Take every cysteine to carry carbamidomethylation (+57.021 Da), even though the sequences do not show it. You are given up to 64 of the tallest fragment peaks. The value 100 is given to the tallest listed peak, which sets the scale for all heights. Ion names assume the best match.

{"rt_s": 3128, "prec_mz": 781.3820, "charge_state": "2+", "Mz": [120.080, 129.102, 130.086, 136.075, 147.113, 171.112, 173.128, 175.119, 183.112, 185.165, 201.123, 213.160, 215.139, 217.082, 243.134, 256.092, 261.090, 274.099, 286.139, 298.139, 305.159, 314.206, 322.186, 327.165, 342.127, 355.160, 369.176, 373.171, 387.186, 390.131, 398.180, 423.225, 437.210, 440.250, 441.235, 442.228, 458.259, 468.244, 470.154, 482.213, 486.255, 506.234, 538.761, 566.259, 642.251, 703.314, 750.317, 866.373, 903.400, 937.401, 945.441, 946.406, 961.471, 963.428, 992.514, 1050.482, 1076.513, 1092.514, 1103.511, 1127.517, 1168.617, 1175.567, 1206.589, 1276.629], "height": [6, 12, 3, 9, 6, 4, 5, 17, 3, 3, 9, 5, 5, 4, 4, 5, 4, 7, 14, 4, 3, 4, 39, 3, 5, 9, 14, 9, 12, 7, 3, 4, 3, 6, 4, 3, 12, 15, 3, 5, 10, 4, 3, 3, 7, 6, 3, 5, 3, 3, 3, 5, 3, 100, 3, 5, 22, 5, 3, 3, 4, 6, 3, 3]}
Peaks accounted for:
175.119	y1
322.186	y2
437.210	y3
566.259	y4
703.314	y5
866.373	y6
963.428	y7
1076.513	y8
538.761	y8 2+
1276.629	y10
171.112	b2
286.139	b3
387.186	b4
486.255	b5
305.159	y2-NH3
946.406	y7-NH3
369.176	b4-H2O
468.244	b5-H2O
458.259	a5
173.128	int TV-CO
183.112	int TV-H2O
185.165	int VI-CO
201.123	int TV
213.160	int VI
217.082	int DT
314.206	int TVI
373.171	int GDTV
398.180	int PYH
642.251	int PYHED
120.080	F immonium
136.075	Y immonium
Sequences that fit:
1. LGDTVIPYHEDFR: 99%
Molecular formula: C71H104N18O22
Monoisotopic mass: 1560.7573 Da
Mass error: -5.0 ppm
Matched intensity: 71%
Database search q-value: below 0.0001
Species: Mus musculus
Neutral mass: 1560.749 Da
Residues the ladder does not order: L1-G2

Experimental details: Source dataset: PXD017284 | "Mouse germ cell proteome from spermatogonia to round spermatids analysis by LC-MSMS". Organism(s): Mus musculus. The sample: material: male germ cells; time: round spermatids; fraction: fraction 1. Protein cleavage by trypsin. Acquisition: HCD on Q Exactive HF.